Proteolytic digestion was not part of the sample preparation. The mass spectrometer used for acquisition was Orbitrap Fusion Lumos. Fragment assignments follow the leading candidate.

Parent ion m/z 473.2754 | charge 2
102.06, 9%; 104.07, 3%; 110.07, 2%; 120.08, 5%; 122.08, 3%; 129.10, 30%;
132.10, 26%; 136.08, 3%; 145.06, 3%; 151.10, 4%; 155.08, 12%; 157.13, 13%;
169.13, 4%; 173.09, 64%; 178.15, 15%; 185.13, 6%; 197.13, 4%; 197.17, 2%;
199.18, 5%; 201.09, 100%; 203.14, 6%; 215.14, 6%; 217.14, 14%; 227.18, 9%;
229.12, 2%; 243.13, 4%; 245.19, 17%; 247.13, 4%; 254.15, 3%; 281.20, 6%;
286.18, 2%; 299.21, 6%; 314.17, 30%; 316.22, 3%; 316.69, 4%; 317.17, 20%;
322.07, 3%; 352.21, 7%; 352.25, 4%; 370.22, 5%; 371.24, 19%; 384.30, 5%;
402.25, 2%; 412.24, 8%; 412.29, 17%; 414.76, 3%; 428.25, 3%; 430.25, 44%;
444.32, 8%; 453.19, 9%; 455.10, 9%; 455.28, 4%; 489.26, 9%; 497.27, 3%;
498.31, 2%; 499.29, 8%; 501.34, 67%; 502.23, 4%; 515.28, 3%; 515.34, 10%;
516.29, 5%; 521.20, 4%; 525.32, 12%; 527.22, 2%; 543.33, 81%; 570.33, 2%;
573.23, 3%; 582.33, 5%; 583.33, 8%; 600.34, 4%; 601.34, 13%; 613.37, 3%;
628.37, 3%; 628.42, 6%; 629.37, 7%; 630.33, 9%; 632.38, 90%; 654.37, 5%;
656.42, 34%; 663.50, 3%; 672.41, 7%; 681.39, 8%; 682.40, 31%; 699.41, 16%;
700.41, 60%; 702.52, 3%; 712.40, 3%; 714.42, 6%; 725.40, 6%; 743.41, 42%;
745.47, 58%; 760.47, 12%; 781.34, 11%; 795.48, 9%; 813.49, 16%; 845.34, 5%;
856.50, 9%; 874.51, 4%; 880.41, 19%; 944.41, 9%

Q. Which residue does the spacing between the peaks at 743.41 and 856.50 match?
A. Observed 113.09, residue mass 113.08, matched to leucine or isoleucine (L/I).

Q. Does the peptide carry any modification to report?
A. Nope.

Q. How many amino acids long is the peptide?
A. Length: 9 residues.

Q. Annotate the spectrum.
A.
185.13: y2-18
203.14: y2
229.12: b2
316.22: y3
444.32: y4
501.34: y5
502.23: b5
630.33: b6
700.41: y7-17
725.40: b7-18
743.41: b7
813.49: y8-17
856.50: b8

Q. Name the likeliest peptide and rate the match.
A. DIICGKLLA
Chance of being right: 0.95
Not ruled out: none in contention

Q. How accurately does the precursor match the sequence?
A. Expected m/z 473.2755; deviation -0.3 ppm.

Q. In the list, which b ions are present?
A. b2, b5, b6, b7 and b8.